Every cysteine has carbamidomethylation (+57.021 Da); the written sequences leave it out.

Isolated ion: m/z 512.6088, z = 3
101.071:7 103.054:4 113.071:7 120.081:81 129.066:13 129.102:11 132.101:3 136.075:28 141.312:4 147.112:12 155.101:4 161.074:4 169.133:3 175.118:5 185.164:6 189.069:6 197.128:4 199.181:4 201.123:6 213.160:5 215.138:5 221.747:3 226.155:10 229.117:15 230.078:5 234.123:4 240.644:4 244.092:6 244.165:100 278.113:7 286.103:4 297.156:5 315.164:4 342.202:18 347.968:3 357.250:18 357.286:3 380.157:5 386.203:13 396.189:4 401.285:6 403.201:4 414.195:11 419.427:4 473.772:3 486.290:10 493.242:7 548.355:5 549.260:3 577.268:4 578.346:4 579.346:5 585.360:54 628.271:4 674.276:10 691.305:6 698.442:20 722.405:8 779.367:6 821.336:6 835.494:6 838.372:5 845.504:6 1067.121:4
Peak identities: y1 +K at 147.11, y2 +P at 244.17, y3 +I at 357.25, y4 +E at 486.29, y5 +V at 585.36, y6 +I at 698.44, y7 +F at 845.50, b2 +AG at 129.07, b3 +D at 244.09, b5 +GL at 414.20, b6 +Y at 577.27, b7 +N at 691.31, b8 +F at 838.37, y1-H2O at 129.10, y2-H2O at 226.16, b5-H2O at 396.19, b7-NH3 at 674.28, b8-NH3 at 821.34, a2 at 101.07, a5 at 386.20, internal IV-CO at 185.16, internal VE-CO at 201.12, internal IV at 213.16, internal VE at 229.12, internal GDG at 230.08, internal YN at 278.11, internal IVE at 342.20, imm F at 120.08, imm Y at 136.08
Call: AGDGLYNFIVEIPK (prob. 0.99)
Calculated monoisotopic mass: 1534.8031 Da; Precursor mass error: +0.9 ppm; Intensity explained: 76%; Cleavages seen: 11 of 13; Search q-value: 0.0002; Protein: inorganic diphosphatase (AXG93_2210s1200, A0A176VZA4); Stretches of unproven order: A1-G2, G4-L5

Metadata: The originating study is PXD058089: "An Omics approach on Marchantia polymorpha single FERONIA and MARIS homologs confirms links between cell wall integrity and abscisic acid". Origin (species): Marchantia polymorpha. Conditions of this sample: run type: fraction series; material: thallus with rhizoids; pooled conditions: Tak-1, Tak-2, Mpfer-1, Mpmri-1; extract: strong cation exchange fractionation; fraction: SCX fraction 6. Digested with trypsin. Acquisition: HCD on Q Exactive Plus.